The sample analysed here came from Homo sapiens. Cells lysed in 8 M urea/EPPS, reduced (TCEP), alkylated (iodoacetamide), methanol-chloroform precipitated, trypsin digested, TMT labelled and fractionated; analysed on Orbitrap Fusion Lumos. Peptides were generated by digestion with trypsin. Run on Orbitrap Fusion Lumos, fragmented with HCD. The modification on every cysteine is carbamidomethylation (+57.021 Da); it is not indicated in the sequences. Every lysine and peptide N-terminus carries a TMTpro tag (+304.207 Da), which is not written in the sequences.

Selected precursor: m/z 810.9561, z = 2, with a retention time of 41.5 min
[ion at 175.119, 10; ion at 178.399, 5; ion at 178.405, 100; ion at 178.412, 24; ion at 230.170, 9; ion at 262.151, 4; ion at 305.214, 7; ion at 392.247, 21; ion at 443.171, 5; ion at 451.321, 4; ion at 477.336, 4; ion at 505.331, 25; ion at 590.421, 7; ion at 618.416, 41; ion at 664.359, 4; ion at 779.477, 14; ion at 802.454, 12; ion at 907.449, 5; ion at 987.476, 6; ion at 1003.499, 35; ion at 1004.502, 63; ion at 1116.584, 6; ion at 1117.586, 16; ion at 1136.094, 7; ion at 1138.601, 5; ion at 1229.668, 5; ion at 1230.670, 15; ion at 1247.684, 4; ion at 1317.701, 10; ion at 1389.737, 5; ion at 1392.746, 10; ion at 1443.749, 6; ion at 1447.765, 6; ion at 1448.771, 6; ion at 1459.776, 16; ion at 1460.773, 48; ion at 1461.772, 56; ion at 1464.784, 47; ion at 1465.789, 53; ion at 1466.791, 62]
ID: SLLPGCQSVISR
Conf.: strong
Calculated mass: 1619.8990 Da
Intensity explained: 22%
Bonds covered: 5 of 11
From protein: Persulfide dioxygenase ETHE1, mitochondrial (ETHE1, O95571)
Location: 93-104
Protein's organism: Homo sapiens
Measured neutral mass: 1619.898 Da
Order taken from the database: P4-I10
Ion assignments:
ion	m/z
y1	175.119
y2	262.151
y9	1003.499
y10	1116.584
y11	1229.668
b1	392.247
b2	505.331
b3	618.416
a2	477.336
a3	590.421
PGCQ internal	443.171
cleaved tag	305.214